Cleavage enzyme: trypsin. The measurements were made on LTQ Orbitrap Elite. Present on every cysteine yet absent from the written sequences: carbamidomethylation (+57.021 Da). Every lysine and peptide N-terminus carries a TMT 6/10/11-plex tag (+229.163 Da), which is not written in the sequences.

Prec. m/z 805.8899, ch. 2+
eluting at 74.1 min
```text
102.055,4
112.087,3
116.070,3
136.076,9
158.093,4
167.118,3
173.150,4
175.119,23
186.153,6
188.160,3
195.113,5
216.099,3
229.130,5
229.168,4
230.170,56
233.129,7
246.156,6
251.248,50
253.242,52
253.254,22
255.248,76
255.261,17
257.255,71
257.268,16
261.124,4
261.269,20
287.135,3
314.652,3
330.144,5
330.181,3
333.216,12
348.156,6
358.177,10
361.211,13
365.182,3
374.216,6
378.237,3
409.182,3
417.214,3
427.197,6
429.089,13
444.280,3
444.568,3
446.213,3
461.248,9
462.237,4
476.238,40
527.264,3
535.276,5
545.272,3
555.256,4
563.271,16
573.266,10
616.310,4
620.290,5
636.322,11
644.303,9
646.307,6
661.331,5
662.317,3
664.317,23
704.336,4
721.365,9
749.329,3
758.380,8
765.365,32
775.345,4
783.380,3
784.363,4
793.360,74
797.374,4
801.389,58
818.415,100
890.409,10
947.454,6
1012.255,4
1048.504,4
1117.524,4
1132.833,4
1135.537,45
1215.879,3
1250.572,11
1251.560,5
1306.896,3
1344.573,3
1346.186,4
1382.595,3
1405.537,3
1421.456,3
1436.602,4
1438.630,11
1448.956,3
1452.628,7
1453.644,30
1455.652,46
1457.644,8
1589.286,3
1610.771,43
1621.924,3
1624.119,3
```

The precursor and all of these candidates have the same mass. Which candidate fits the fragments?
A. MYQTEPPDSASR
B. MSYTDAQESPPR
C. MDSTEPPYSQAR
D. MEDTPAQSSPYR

Candidate C: MDSTEPPYSQAR.

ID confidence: 99%
Interpreted peaks:
y(1)+ +R: 175.119
y(2)+ +A: 246.156
y(3)+ +Q: 374.216
y(4)+ +S: 461.248
y(6)+ +PY: 721.365
y(7)+ +P: 818.415
y(8)+ +E: 947.454
y(9)+ +T: 1048.504
y(10)+ +S: 1135.537
y(11)+ +D: 1250.572
b(1)+ +M: 361.211
b(2)+ +D: 476.238
b(3)+ +S: 563.271
b(4)+ +T: 664.317
b(5)+ +E: 793.360
b(6)+ +P: 890.409
y(1)-NH3+: 158.093
y(2)-NH3+: 229.130
y(6)-NH3+: 704.336
y(7)-NH3+: 801.389
y(10)-H2O+: 1117.524
b(4)-H2O+: 646.307
b(5)-H2O+: 775.345
a(1)+: 333.216
a(3)+: 535.276
a(4)+: 636.322
a(5)+: 765.365
precursor-NH3++: 797.374
precursor+: 1610.771
int. SQA: 287.135
int. PYS-H2O: 330.144
int. PYS: 348.156
int. PPY: 358.177
int. PPYSQ: 573.266
int. PPYSQA: 644.303
imm E: 102.055
imm R-NH3: 112.087
imm Y: 136.076
tag ion: 230.170